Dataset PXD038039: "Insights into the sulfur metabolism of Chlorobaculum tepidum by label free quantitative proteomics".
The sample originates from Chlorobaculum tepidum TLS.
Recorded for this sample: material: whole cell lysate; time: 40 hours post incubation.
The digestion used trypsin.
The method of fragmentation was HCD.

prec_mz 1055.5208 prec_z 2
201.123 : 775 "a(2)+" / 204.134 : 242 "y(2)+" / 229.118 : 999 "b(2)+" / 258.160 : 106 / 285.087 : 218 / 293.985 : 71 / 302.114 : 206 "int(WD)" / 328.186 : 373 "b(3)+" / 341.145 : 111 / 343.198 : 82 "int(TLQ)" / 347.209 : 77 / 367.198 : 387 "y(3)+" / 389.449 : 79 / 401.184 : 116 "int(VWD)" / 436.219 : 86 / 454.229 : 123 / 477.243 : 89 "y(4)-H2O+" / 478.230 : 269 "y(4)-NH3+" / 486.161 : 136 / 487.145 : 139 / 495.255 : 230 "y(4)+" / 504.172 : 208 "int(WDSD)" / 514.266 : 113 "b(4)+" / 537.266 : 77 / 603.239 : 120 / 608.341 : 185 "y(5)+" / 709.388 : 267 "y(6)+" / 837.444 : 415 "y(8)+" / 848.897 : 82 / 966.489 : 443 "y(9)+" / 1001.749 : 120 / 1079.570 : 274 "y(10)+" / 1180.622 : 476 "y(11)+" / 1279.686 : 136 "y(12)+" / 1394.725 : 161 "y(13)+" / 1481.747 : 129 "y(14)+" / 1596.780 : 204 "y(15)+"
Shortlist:
  DLVWDSDVTIEGATLQYGK, 99%
Molecular formula: C94H144N22O33
Theoretical neutral mass: 2109.0266 Da
Mass error: +0.2 ppm
Bonds covered: 15 of 18
From protein: Porin domain-containing protein (CT0893, Q8KE01)
Location: 158-176
Observed mass: 2109.027 Da